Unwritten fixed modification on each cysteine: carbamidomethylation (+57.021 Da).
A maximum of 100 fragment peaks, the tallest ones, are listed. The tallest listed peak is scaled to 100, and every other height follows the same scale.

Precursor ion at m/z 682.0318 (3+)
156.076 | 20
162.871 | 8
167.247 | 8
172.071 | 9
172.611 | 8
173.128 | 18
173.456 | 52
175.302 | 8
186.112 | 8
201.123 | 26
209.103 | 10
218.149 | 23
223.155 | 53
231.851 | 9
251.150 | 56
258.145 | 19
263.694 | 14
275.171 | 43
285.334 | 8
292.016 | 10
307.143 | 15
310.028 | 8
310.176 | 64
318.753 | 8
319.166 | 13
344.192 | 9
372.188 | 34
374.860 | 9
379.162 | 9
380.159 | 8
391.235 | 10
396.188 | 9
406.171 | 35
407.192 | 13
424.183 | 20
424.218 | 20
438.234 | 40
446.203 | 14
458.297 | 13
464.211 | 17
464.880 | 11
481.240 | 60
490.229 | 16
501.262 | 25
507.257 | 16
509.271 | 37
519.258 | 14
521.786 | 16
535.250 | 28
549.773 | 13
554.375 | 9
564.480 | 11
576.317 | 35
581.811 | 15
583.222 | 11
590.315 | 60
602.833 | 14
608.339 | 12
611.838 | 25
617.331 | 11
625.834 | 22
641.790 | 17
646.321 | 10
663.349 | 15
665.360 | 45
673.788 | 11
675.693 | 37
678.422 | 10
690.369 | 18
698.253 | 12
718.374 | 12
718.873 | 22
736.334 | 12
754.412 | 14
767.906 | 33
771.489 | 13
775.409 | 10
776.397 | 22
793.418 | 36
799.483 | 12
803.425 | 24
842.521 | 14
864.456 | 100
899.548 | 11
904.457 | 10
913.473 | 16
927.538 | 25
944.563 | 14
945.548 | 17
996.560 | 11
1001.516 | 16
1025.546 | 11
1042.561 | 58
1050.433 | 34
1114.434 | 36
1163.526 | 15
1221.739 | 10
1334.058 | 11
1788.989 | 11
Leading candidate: KKGVITSSAGNHAQGVAYGAK
Reliability: 0.90
Alternatives: none
Mods: none | Formula: C88H146N28O28 | Theoretical neutral mass: 2043.0861 Da | Error: -6.1 ppm | Bonds covered: 9 of 20 | Protein: threonine ammonia-lyase (ilvA, A0AAX3MC21) | Residues: 68-88 | Species: Fusobacterium nucleatum
Fragment ions: 201.123: y2-NH3; 218.149: y2; 258.145: y3-NH3; 275.171: y3; 424.218: y9-NH3²⁺; 438.234: y4; 501.262: y10²⁺; 509.271: y5; 549.773: y11-NH3²⁺; 608.339: y6; 665.360: y7; 690.369: b14²⁺; 776.397: y8-NH3; 793.418: y8; 864.456: y9; 1001.516: y10

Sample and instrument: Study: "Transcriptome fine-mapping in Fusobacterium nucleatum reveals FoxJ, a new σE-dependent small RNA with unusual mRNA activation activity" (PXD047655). The sample analysed here came from Fusobacterium nucleatum subsp. nucleatum ATCC 23726. Recorded for this sample: strain: ATCC 23726; material: cells; genome: NZ_CP028109.1. Protease: trypsin. Acquisition details: instrument Orbitrap Fusion, fragmentation HCD.